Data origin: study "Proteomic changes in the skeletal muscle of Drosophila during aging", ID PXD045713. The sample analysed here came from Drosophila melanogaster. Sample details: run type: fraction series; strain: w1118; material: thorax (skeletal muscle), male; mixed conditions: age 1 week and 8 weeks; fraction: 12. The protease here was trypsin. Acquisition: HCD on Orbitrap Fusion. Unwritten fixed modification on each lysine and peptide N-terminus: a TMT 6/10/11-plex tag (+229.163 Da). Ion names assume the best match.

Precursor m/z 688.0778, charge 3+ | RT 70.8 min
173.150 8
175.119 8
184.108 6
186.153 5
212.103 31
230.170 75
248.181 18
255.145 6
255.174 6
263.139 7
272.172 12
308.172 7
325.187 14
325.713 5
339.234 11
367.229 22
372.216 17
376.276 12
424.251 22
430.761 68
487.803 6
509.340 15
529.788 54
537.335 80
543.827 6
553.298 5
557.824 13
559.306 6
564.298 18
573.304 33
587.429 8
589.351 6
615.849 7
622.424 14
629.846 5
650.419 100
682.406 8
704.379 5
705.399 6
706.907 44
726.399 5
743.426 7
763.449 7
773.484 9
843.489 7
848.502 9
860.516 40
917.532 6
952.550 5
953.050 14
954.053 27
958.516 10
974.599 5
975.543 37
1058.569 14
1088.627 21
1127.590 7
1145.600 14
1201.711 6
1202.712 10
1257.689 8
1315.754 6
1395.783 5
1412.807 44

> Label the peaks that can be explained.
175.12 = y1 +R, 272.17 = y2 +P, 773.48 = y5 +GSK, 860.52 = y6 +S, 430.76 = y6(2+), 975.54 = y7 +D, 1088.63 = y8 +L, 1201.71 = y9 +L, 1315.75 = y10 +N, 1412.81 = y11 +P, 706.91 = y11(2+), 763.45 = y12(2+) +I, 848.50 = y14(2+) +GL, 367.23 = b1 +H, 424.25 = b2 +G, 537.34 = b3 +L, 650.42 = b4 +I, 325.71 = b4(2+), 974.60 = b7 +PNL, 487.80 = b7(2+), 1202.71 = b9 +LD, 255.15 = y2-NH3, 958.52 = y7-NH3, 1395.78 = y11-NH3, 339.23 = a1, 509.34 = a3, 622.42 = a4, 682.41 = parent-NH3(3+), 184.11 = internal PN-CO, 212.10 = internal PN, 325.19 = internal IPN, 553.30 = internal PNLLD, 589.35 = internal SGSK, 230.17 = tag ion

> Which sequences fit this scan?
HGLIPNLLDSGSKPR [99%]